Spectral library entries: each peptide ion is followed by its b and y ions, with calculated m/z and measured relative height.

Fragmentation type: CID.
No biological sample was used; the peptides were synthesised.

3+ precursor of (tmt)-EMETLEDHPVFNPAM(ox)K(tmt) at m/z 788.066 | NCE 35
346.204 | 33 y4^2+
376.276 | 167 y1
476.760 | 33 y6^2+
523.311 | 100 y2
574.820 | 400 y8^2+
594.348 | 233 y3
607.782 | 533 b8^2+
619.296 | 67 b3
643.350 | 167 y9^2+
656.308 | 167 b9^2+
691.401 | 767 y4
700.863 | 100 y10^2+
705.842 | 567 b10^2+
720.344 | 67 b4
765.385 | 267 y11^2+
805.444 | 233 y5
833.428 | 67 b5
836.398 | 1000 b12^2+
872.451 | 33 y13^2+
884.924 | 67 b13^2+
920.443 | 67 b14^2+
952.512 | 333 y6
962.470 | 267 b6
993.961 | 33 b15^2+
1002.492 | 33 y15^2+
1051.581 | 67 y7
1077.497 | 567 b7
1148.634 | 300 y8
1214.556 | 400 b8

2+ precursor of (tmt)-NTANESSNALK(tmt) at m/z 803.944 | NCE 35
344.213 | 170 b1
376.276 | 511 y1
445.261 | 192 b2
489.360 | 255 y2
516.298 | 213 b3
546.298 | 43 y8^2+
560.397 | 128 y3
630.341 | 192 b4
632.341 | 64 y10^2+
674.440 | 255 y4
759.383 | 1000 b5
761.472 | 298 y5
846.415 | 106 b6
848.504 | 468 y6
933.448 | 85 b7
977.547 | 149 y7
1047.490 | 128 b8
1091.589 | 170 y8
1118.528 | 255 b9
1162.627 | 213 y9
1231.612 | 340 b10
1263.674 | 170 y10

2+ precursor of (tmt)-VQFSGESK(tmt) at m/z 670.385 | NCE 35
329.239 | 610 b1
368.706 | 20 y5^2+
376.276 | 330 y1
442.240 | 20 y6^2+
457.297 | 610 b2
463.308 | 910 y2
506.269 | 50 y7^2+
592.350 | 240 y3
604.366 | 480 b3
649.372 | 920 y4
691.398 | 230 b4
736.404 | 710 y5
748.419 | 100 b5
877.462 | 650 b6
883.472 | 670 y6
964.494 | 220 b7
1011.531 | 1000 y7

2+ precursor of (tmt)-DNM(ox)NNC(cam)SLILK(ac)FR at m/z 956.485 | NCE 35
322.187 | 330 y2
345.197 | 990 b1
416.276 | 30 y6^2+
459.240 | 540 b2
492.293 | 700 y3
539.807 | 20 y8^2+
596.829 | 10 y9^2+
605.377 | 950 y4
606.275 | 970 b3
718.461 | 530 y5
720.318 | 240 b4
727.368 | 20 y11^2+
784.390 | 20 y12^2+
795.895 | 20 b11^2+
831.545 | 240 y6
834.361 | 230 b5
869.429 | 90 b12^2+
918.577 | 530 y7
994.392 | 130 b6
1078.608 | 300 y8
1081.424 | 160 b7
1192.651 | 270 y9
1194.508 | 470 b8
1306.694 | 270 y10
1307.592 | 1000 b9
1420.676 | 260 b10
1453.729 | 40 y11
1567.772 | 140 y12
1590.782 | 80 b11
1737.850 | 110 b12

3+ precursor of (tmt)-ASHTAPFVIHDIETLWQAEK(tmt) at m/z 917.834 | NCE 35
313.677 | 14 b4^2+
349.195 | 14 b5^2+
376.276 | 171 y1
388.239 | 29 b2
471.256 | 86 b7^2+
505.318 | 214 y2
520.790 | 171 b8^2+
525.298 | 43 b3
576.355 | 400 y3
577.332 | 200 b9^2+
626.346 | 57 b4
645.861 | 214 b10^2+
697.383 | 343 b5
703.375 | 943 b11^2+
704.414 | 471 y4
759.917 | 500 b12^2+
799.922 | 186 y11^2+
824.438 | 714 b13^2+
856.464 | 100 y12^2+
874.962 | 171 b14^2+
890.493 | 1000 y5
905.999 | 86 y13^2+
931.504 | 286 b15^2+
941.504 | 57 b7
1003.577 | 257 y6
1024.544 | 300 b16^2+
1028.059 | 71 y15^2+
1040.573 | 200 b8
1063.578 | 43 y16^2+
1088.573 | 614 b17^2+
1104.625 | 286 y7
1114.102 | 29 y17^2+
1124.092 | 343 b18^2+
1153.657 | 386 b9
1182.631 | 14 y18^2+
1188.613 | 343 b19^2+
1226.147 | 29 y19^2+
1233.668 | 229 y8
1290.716 | 29 b10
1346.752 | 143 y9
1405.743 | 29 b11
1461.779 | 129 y10
1598.838 | 57 y11

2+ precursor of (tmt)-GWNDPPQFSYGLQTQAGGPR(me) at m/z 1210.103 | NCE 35
473.271 | 20 b2
587.314 | 60 b3
700.374 | 10 y7
702.341 | 890 b4
828.432 | 10 y8
859.436 | 30 y16^2+
998.538 | 30 y10
1024.505 | 10 b7
1161.601 | 60 y11
1171.573 | 30 b8
1248.633 | 40 y12
1258.605 | 10 b9
1395.702 | 20 y13
1421.669 | 10 b10
1523.760 | 20 y14
1591.774 | 10 b12
1620.813 | 20 y15
1717.866 | 1000 y16
1719.833 | 80 b13
1832.893 | 10 y17

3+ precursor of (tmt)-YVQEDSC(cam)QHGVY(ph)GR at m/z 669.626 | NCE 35
232.140 | 20 y2
384.663 | 150 y6^2+
393.234 | 70 b1
448.692 | 20 y7^2+
475.170 | 150 y3
492.302 | 130 b2
528.708 | 40 y8^2+
572.224 | 470 y9^2+
574.238 | 130 y4
620.361 | 340 b3
629.737 | 230 y10^2+
631.260 | 1000 y5
688.809 | 130 b9^2+
694.258 | 20 y11^2+
717.319 | 160 b10^2+
749.403 | 180 b4
758.288 | 50 y12^2+
766.854 | 100 b11^2+
768.319 | 290 y6
807.822 | 40 y13^2+
864.430 | 600 b5
888.369 | 70 b12^2+
916.879 | 70 b13^2+
951.462 | 110 b6
1111.493 | 70 b7
1143.440 | 10 y9
1239.551 | 140 b8

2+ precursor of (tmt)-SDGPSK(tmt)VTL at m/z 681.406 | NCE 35
317.202 | 80 b1
432.229 | 1000 b2
437.284 | 20 y6^2+
465.795 | 10 y7^2+
489.251 | 90 b3
515.800 | 420 b6^2+
523.308 | 20 y8^2+
565.335 | 660 b7^2+
586.303 | 20 b4
615.858 | 800 b8^2+
673.335 | 250 b5
689.476 | 60 y4
776.508 | 40 y5
873.561 | 100 y6
930.582 | 990 y7
1030.593 | 10 b6
1045.609 | 80 y8